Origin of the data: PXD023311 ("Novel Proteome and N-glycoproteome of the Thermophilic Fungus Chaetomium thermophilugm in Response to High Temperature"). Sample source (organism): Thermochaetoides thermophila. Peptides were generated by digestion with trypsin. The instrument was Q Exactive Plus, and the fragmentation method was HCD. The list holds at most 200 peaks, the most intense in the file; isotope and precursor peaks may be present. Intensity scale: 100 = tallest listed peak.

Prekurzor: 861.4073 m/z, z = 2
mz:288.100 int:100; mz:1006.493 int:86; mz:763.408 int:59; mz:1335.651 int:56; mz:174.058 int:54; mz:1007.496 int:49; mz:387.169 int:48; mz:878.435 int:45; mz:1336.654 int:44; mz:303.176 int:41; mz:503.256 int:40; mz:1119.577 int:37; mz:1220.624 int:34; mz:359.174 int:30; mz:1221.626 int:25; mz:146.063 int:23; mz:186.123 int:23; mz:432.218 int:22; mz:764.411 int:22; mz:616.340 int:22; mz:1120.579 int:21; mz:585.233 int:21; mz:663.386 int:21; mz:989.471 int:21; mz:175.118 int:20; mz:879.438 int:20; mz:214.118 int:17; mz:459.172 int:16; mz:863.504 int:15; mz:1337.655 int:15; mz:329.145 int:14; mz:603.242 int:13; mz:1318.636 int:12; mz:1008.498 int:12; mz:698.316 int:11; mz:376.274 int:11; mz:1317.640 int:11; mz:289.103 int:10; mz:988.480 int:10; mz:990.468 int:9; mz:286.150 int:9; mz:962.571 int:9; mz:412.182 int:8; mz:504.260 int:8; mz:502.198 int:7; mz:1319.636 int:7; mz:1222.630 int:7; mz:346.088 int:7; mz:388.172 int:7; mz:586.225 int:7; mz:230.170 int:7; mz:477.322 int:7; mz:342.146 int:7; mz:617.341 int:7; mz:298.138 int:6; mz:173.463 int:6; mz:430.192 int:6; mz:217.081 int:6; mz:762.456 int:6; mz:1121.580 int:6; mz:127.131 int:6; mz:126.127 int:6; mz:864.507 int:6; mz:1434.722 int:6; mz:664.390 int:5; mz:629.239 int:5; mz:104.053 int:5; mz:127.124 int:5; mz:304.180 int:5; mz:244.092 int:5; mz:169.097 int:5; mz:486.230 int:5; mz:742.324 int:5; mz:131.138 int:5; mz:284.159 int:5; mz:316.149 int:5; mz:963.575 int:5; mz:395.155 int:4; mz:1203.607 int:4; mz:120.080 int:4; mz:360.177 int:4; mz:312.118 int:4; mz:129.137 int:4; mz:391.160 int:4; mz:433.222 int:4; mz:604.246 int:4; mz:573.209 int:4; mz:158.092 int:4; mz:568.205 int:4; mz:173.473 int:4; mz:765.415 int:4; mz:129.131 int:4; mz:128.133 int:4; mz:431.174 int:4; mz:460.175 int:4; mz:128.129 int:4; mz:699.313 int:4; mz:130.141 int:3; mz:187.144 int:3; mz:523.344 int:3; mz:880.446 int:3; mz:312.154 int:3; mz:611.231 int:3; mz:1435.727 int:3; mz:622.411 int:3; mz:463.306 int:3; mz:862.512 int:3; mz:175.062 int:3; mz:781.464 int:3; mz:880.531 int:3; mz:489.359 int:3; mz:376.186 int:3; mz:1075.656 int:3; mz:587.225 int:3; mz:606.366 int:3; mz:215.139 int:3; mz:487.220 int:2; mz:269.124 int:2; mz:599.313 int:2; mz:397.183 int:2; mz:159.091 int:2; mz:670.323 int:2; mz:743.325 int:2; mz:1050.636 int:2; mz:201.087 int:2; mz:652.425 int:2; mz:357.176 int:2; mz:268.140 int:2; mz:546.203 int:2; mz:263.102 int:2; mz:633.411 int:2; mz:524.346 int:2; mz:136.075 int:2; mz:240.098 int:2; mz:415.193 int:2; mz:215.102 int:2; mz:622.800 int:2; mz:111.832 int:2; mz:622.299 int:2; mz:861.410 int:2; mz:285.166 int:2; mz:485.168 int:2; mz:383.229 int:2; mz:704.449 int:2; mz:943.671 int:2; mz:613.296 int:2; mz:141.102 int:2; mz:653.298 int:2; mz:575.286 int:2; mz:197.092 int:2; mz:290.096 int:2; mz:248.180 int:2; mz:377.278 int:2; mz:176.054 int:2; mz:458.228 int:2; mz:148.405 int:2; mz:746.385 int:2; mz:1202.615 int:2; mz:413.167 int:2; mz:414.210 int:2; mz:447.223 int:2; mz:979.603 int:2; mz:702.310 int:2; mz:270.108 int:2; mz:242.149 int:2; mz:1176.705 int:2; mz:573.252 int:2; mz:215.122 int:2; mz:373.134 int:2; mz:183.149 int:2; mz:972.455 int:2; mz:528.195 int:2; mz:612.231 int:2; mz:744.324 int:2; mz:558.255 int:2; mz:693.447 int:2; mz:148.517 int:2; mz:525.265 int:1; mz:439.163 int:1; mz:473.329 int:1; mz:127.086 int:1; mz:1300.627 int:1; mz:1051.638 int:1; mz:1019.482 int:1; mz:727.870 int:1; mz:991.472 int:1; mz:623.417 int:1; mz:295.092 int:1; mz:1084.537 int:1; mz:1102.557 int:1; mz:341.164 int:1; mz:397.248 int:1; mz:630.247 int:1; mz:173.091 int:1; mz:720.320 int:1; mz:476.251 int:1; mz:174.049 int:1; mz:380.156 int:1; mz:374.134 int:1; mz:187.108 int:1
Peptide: [Acetyl]-MNVDTIQDFLAEQR
Match confidence: secure
Lower-ranked matches: -
Modified residues: acetylation on the N-terminus
Elemental formula: C73H116N20O26S
Monoisotopic mass: 1720.8090 Da
Matched intensity: 80%
Source protein: 26S proteasome regulatory subunit rpn9-like protein (CTHT_0048730, G0SB34)
Species: Chaetomium thermophilum
Neutral mass: 1720.800 Da
Residues whose order the peaks leave open: none
Labelled peaks: 288.100: b2; 1006.493: y8; 763.408: y6; 1335.651: y11; 174.058: b1; 1007.496: y8 13C; 387.169: b3; 878.435: y7; 1336.654: y11 13C; 303.176: y2; 503.256: y4; 1119.577: y9; 1220.624: y10; 359.174: a3; 1221.626: y10 13C; 146.063: a1; 186.123: int. NV-CO; 432.218: y3; 764.411: y6 13C; 616.340: y5; 1120.579: y9 13C; 585.233: b5-H2O; 989.471: y8-NH3; 175.118: y1; 879.438: y7 13C; 214.118: int. NV; 1337.655: y11 13C2; 329.145: int. NVD; 603.242: b5; 1318.636: y11-H2O 13C; 1008.498: y8 13C2; 698.316: b6-H2O; 1317.640: y11-H2O; 289.103: b2 13C; 988.480: y8-H2O; 990.468: y8-NH3 13C; 286.150: y2-NH3; 504.260: y4 13C; 502.198: b4; 1319.636: y11-H2O 13C2; 1222.630: y10 13C2; 388.172: b3 13C; 617.341: y5 13C; 298.138: int. VDT-H2O; 430.192: int. NVDT; 217.081: int. DT; 1121.580: y9 13C2; 127.131: reporter; 126.127: reporter; 1434.722: y12; 104.053: imm. M; 127.124: reporter; 304.180: y2 13C; 244.092: int. QD; 486.230: y4-NH3; 131.138: reporter; 316.149: int. VDT; 1203.607: y10-NH3; 120.080: imm. F; 360.177: a3 13C; 129.137: reporter; 391.160: int. QDF; 433.222: y3 13C; 604.246: b5 13C; 158.092: y1-NH3; 765.415: y6 13C2; 129.131: reporter; 128.133: reporter; 128.129: reporter; 699.313: b6-H2O 13C; 130.141: reporter; 187.144: int. TI-CO; 880.446: y7 13C2; 1435.727: y12 13C; 175.062: b1 13C; 376.186: int. DFL; 215.139: int. TI; 599.313: y5-NH3; 201.087: int. AE; 357.176: int. IQD; 263.102: int. DF; 415.193: y3-NH3; 215.102: int. VD; 861.410: precursor++; 285.166: y2-H2O; 485.168: b4-NH3; 746.385: y6-NH3; 1202.615: y10-H2O; 414.210: y3-H2O; 447.223: int. DFLA; 242.149: int. IQ; 215.122: int. NV 13C; 991.472: y8-NH3 13C2; 1102.557: y9-NH3; 173.091: int. AE-CO; 187.108: int. VD-CO